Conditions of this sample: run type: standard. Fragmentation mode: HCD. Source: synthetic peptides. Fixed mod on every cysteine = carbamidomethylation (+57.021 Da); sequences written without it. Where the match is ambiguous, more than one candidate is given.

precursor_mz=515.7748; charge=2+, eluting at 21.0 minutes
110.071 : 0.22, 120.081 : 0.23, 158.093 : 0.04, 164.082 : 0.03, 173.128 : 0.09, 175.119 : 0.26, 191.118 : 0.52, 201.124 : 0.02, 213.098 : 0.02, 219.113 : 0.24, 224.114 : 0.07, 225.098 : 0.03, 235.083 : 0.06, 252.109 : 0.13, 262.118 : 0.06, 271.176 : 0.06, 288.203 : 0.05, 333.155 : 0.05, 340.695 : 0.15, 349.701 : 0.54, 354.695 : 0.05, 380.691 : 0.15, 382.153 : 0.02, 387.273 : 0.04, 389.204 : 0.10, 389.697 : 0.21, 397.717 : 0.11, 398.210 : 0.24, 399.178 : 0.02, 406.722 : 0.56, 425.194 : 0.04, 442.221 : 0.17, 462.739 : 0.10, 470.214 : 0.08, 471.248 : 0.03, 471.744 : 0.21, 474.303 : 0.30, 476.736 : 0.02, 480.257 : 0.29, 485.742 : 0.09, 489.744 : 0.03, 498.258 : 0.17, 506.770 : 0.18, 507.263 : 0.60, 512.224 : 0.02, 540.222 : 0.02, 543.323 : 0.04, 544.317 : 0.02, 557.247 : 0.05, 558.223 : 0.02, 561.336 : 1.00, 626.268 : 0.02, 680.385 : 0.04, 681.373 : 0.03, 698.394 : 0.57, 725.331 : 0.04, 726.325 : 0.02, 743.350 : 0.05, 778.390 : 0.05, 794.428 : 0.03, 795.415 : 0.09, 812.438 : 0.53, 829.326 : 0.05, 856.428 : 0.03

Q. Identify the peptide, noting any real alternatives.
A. AFNHSSVLR 0.99

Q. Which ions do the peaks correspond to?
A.
- 175.12: y1 +R
- 288.20: y2 +L
- 387.27: y3 +V
- 474.30: y4 +S
- 561.34: y5 +S
- 698.39: y6 +H
- 349.70: y6²⁺
- 812.44: y7 +N
- 406.72: y7²⁺
- 480.26: y8²⁺ +F
- 219.11: b2 +AF
- 333.16: b3 +N
- 470.21: b4 +H
- 557.25: b5 +S
- 743.35: b7 +SV
- 856.43: b8 +L
- 158.09: y1-NH3
- 271.18: y2-NH3
- 543.32: y5-H2O
- 680.39: y6-H2O
- 681.37: y6-NH3
- 340.70: y6-H2O²⁺
- 794.43: y7-H2O
- 795.42: y7-NH3
- 397.72: y7-H2O²⁺
- 398.21: y7-NH3²⁺
- 471.25: y8-H2O²⁺
- 471.74: y8-NH3²⁺
- 540.22: b5-NH3
- 626.27: b6-H2O
- 725.33: b7-H2O
- 726.33: b7-NH3
- 191.12: a2
- 442.22: a4
- 506.77: parent-H2O²⁺
- 507.26: parent-NH3²⁺
- 224.11: internal-NH-CO
- 225.10: internal-HS
- 252.11: internal-NH
- 262.12: internal-FN
- 399.18: internal-FNH
- 110.07: H immonium
- 120.08: F immonium

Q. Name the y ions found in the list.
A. y1, y2, y3, y4, y5, y6, y7 and y8.

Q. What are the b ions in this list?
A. b2, b3, b4, b5, b7 and b8.